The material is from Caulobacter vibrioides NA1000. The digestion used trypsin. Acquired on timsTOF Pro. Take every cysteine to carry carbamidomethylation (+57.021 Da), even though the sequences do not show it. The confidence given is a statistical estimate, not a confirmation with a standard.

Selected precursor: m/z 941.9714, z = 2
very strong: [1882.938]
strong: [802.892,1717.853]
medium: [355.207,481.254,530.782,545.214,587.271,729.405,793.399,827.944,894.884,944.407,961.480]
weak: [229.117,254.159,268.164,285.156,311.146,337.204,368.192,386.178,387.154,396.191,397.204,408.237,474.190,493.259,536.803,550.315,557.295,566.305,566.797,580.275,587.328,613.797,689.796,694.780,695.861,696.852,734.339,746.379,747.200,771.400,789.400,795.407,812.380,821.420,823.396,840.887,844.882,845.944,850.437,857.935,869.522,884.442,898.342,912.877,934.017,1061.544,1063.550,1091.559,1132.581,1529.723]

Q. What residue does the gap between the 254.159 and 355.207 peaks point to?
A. Spacing 101.048 -> threonine (T), residue mass 101.048.

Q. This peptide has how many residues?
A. Residue count: 18.

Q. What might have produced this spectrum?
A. RPTPPPM(ox)PAVASGDVDLF
How sure: firm, 99%
Alternative assignments: none

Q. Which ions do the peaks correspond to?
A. 254.159 -> b(2); 268.164 -> internal PAV; 337.204 -> b(3)-H2O; 355.207 -> b(3); 481.254 -> b(9) 2+; 493.259 -> y(4); 530.782 -> b(10) 2+; 557.295 -> b(11)-H2O 2+; 566.305 -> b(11) 2+; 729.405 -> b(7)-CH4SO; 734.339 -> y(7)-H2O; 793.399 -> b(7); 802.892 -> b(16) 2+; 823.396 -> y(8); 850.437 -> b(17)-H2O 2+; 961.480 -> b(9); 1717.853 -> b(17); 1882.938 -> precursor

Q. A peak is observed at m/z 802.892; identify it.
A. mz=802.892; ion=b(16) 2+; description=the first 16 residues (RPTPPPMPAVASGDVD), charge 2+